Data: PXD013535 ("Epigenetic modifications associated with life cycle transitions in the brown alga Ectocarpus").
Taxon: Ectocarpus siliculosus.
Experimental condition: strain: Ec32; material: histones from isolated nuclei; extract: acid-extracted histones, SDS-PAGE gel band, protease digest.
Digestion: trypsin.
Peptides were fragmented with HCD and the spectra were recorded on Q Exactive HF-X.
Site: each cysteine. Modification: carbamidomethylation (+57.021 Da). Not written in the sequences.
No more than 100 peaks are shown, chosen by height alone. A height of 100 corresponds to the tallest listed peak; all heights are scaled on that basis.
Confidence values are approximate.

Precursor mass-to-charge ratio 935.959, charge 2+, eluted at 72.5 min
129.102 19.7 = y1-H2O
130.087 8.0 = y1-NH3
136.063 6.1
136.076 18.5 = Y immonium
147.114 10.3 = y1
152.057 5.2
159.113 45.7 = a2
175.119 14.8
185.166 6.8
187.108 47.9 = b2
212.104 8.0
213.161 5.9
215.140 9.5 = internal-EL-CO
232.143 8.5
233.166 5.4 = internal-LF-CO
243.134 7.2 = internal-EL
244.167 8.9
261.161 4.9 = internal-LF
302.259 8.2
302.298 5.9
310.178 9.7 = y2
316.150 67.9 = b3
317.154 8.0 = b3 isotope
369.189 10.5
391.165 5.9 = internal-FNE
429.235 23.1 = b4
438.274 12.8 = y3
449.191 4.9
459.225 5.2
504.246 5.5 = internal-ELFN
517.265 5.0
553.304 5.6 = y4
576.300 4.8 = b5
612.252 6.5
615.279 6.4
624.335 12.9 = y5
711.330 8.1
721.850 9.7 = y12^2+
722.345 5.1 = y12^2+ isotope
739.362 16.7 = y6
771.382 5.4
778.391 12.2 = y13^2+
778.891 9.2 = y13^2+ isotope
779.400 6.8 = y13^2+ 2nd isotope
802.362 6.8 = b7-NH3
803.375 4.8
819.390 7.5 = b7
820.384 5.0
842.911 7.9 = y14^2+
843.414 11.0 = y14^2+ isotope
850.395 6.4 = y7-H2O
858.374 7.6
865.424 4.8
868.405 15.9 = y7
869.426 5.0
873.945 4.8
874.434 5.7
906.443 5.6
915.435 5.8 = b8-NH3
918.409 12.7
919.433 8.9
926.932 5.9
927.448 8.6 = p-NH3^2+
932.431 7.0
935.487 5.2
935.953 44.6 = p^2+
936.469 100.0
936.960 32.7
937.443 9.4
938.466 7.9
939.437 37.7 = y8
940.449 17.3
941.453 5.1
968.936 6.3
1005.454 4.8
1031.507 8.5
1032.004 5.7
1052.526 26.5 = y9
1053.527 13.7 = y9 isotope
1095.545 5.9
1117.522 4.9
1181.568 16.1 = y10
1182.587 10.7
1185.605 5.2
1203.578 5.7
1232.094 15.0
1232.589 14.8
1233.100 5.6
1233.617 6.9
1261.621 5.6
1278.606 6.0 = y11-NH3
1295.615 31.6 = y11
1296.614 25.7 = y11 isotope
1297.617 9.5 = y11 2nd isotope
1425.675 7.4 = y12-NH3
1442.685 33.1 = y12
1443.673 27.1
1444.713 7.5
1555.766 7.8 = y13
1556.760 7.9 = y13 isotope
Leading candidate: SVELFNELAEDADKYK
Conf.: 99%
Calculated mass: 1869.8996 Da; Share of listed intensity explained: 58%; Cleavages seen: 14 of 15; From protein: Heat shock protein 90 (HSP2, D7FJU9); Position in protein: 403-418; Precursor neutral mass: 1869.903 Da; Order not shown by the fragments: S1-V2